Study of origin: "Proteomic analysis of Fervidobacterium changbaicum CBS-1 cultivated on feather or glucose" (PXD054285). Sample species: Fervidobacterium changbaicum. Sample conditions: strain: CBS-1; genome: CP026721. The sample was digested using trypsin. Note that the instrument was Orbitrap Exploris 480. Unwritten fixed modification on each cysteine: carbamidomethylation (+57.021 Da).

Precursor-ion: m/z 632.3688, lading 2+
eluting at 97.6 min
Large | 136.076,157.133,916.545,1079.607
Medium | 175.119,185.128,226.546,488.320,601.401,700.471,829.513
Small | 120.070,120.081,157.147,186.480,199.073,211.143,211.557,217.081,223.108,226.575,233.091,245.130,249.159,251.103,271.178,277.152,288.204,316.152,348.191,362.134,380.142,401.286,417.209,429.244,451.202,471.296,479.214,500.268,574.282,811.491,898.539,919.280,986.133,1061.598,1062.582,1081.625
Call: ALYSEVISLLR
Match confidence: firm
Modified residues: none | Formula: C58H98N14O17 | Monoisotopic mass: 1262.7234 Da | Precursor mass error: -0.3 ppm | Organism: Fervidobacterium changbaicum | Precursor neutral mass: 1262.723 Da | Residues whose order the peaks leave open: A1-L2
Peak annotations: immonium Y (136.076); a2+ (157.133); y1+ (175.119); b2+ (185.128); internal SE-H2O (199.073); internal SE (217.081); internal YS-CO (223.108); internal YS-H2O (233.091); internal LY-CO (249.159); internal YS (251.103); y2-NH3+ (271.178); internal LY (277.152); y2+ (288.204); internal SEV (316.152); b3+ (348.191); internal YSE-H2O (362.134); internal YSE (380.142); y3+ (401.286); b4-H2O+ (417.209); y4-NH3+ (471.296); internal YSEV (479.214); y4+ (488.320); y5+ (601.401); y6+ (700.471); y7+ (829.513); y8-H2O+ (898.539); y8+ (916.545); y9-H2O+ (1061.598); y9-NH3+ (1062.582); y9+ (1079.607)